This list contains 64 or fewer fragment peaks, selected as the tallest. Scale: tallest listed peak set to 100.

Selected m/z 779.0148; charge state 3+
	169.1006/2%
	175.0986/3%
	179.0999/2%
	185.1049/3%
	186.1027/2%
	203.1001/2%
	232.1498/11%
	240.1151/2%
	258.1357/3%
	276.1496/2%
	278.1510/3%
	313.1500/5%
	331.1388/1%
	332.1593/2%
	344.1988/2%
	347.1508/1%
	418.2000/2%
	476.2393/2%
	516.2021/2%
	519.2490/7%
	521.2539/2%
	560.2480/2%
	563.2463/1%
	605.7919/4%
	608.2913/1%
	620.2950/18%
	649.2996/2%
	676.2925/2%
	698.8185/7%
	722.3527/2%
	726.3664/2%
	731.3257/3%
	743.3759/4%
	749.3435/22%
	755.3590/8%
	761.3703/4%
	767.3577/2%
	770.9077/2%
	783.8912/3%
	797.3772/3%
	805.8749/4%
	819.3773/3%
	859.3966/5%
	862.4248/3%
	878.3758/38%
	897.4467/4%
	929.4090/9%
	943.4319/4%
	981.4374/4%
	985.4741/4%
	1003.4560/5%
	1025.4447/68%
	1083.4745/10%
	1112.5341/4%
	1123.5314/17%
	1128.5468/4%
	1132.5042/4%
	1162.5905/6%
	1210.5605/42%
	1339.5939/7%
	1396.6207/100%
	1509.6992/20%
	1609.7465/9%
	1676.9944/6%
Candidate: TTQFSC[Carbamidomethyl]TLGEK[Carbamidomethyl]FEETTADGR
Probability: 80%
Not ruled out: TTQFSC[Carbamidomethyl]TLGE[Carbamidomethyl]KFEETTADGR 10%
These differ only in where the modification sits.
Taxon: Homo sapiens | Neutral mass: 2334.023 Da
Assigned peaks for the leading candidate:
m/z 203.1001: b(2)
m/z 313.1500: b(3)-H2O
m/z 418.2000: y(4)
m/z 519.2490: y(5)
m/z 605.7919: y(10)(2+)
m/z 620.2950: y(6)
m/z 698.8185: y(12)(2+)
m/z 731.3257: y(7)-H2O
m/z 749.3435: y(7)
m/z 755.3590: y(13)(2+)
m/z 797.3772: y(14)-NH3(2+)
m/z 805.8749: y(14)(2+)
m/z 878.3758: y(8)
m/z 929.4090: y(16)(2+)
m/z 1025.4447: y(9)
m/z 1210.5605: y(10)
m/z 1339.5939: y(11)
m/z 1396.6207: y(12)
m/z 1509.6992: y(13)

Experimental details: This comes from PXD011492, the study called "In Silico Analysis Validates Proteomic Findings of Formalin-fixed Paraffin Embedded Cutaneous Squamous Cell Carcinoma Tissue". The specimen is from Homo sapiens. Sample details: material: skin tissue, formalin-fixed paraffin-embedded, laser-capture microdissected; clinical group: cutaneous squamous cell carcinoma tumor. Protein digestion was performed with trypsin. MS used: LTQ Orbitrap.